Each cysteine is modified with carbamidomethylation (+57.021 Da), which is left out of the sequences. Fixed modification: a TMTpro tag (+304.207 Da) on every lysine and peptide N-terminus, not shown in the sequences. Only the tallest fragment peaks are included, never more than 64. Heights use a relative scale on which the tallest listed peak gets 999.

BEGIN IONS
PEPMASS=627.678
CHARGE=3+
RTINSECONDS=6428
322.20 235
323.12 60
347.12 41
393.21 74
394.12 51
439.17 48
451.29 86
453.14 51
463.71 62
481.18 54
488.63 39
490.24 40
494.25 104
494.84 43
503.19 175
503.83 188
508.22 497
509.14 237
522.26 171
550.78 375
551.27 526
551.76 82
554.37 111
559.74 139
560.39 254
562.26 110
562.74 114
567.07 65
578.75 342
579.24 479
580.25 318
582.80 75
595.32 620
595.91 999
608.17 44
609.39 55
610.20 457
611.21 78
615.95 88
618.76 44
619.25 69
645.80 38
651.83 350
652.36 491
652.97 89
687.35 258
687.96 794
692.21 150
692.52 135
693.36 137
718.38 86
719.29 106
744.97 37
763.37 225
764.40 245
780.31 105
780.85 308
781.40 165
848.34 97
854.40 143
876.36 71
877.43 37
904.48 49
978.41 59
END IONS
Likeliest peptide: AAAEAWTLALADAFR
Match confidence: probable, 90%
Close rivals: nothing close
Modifications: only the fixed ones; Elemental formula: C80[13C]7H134N20[15N]2O24; Explained intensity: 39%; Bond coverage: 10 of 14; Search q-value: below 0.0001; Species: Streptomyces formicae; Neutral mass: 1880.012 Da; Order not fixed by the main ion series: A1-A5
Ions assigned: 322.20 y2, 393.21 y3, 494.25 b7-18(2+), 503.19 b7(2+), 508.22 y4, 550.78 b8-18(2+), 559.74 b8(2+), 562.26 y5-17, 579.24 y5, 595.32 b9(2+), 652.36 b10(2+), 687.35 b11(2+), 692.21 y6, 718.38 b5, 763.37 y7, 780.85 b13(2+), 854.40 b14(2+), 876.36 y8, 877.43 y8 isotope, 904.48 b6

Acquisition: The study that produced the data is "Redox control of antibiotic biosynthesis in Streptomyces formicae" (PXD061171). Species of origin: Streptomyces formicae. Experimental condition: material: whole-cell biomass; medium: SFM agar; time: 5 days growth. Enzymatic digestion was performed using trypsin. How were the spectra acquired? On Orbitrap Eclipse, using CID. MS2 resolution: low (0.5 m/z tolerance).